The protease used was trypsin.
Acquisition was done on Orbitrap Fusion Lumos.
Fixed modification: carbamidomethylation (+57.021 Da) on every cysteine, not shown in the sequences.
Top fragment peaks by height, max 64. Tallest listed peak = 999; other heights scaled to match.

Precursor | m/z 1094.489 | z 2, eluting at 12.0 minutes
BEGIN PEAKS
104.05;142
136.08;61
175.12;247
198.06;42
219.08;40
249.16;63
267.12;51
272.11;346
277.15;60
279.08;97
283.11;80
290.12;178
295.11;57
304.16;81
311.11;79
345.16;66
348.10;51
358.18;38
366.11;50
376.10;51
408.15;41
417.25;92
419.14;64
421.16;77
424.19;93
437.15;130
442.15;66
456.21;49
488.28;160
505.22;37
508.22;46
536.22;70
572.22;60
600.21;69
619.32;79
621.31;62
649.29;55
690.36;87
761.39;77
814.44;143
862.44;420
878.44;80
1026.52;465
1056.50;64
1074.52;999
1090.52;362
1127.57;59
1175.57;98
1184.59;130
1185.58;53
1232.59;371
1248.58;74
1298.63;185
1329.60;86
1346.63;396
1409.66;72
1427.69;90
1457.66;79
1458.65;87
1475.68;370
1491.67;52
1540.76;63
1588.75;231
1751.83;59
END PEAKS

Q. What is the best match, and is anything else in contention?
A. ASMM(ox)YLENGTPDTAAMALER
How sure: 99%
Close rivals: none

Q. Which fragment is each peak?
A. 104.05: imm(M); 136.08: imm(Y); 175.12: y1; 219.08: internal SM; 249.16: internal YL-28; 272.11: b3-18; 277.15: internal YL; 279.08: internal MM(ox); 283.11: internal M(ox)Y-28; 290.12: b3; 304.16: y2; 311.11: internal M(ox)Y; 345.16: internal AAMA; 348.10: internal SMM(ox)-18; 366.11: internal SMM(ox); 417.25: y3; 419.14: b4-18; 424.19: internal M(ox)YL; 437.15: b4; 442.15: internal MM(ox)Y; 456.21: internal PDTAA; 488.28: y4; 536.22: b5-64; 572.22: a5; 600.21: b5; 619.32: y5; 690.36: y6; 761.39: y7; 862.44: y8; 1056.50: y10-18; 1074.52: y10; 1175.57: y11; 1232.59: y12; 1329.60: y13-17; 1346.63: y13; 1457.66: y14-18; 1458.65: y14-17; 1475.68: y14; 1588.75: y15; 1751.83: y16

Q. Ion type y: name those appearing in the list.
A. y1, y2, y3, y4, y5, y6, y7, y8, y10, y11, y12, y13, y14, y15 and y16.

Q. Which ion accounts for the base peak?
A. Ion y10 is the peak at m/z 1074.52: the last 10 residues (PDTAAMALER), charge 1+.

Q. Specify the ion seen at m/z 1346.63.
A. You are looking at y13 at m/z 1346.63, which corresponds to the last 13 residues (NGTPDTAAMALER), charge 1+.

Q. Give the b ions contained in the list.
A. b3, b4 and b5.